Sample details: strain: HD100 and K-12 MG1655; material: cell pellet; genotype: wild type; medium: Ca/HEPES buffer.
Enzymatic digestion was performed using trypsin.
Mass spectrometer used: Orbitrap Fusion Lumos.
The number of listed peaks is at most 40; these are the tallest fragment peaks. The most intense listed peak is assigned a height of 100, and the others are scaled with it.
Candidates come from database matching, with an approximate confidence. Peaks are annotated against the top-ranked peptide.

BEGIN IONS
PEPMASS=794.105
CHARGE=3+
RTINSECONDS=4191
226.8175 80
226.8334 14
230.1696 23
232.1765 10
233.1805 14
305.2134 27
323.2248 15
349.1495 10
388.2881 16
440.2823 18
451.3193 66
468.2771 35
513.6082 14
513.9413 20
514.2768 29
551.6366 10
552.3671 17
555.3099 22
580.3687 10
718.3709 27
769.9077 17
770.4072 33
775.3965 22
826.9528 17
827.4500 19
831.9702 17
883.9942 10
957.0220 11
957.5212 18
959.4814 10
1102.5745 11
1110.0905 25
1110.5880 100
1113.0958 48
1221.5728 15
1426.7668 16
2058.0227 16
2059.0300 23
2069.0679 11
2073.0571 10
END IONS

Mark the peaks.
451.3193 y1 +K[+304.2071], 580.3687 y4++ +EFK[+304.2071], 831.9702 y9++, 957.0220 y11++ +SY, 468.2771 b1 +[+304.2071]-Y, 555.3099 b2 +S, 718.3709 b3 +Y, 775.3965 b4 +G, 959.4814 b6 +PS, 1221.5728 b8 +FD, 440.2823 a1, 305.2134 intact tag, 957.5212 y11++ M+1

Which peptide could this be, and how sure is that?
1. [+304.2071]-YSYGPSFDEFK[+304.2071]K[+304.2071] (high)

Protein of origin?
Putative amino acid ABC transporter (Bd1429, Q6MN34), residues 143 to 154.

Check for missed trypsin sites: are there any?
Missed after K11; count 1.

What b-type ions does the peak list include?
b1, b2, b3, b4, b6 and b8.

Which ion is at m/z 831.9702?
The m/z 831.9702 peak is y9++, meaning the last 9 residues (GPSFDEFKK), charge 2+.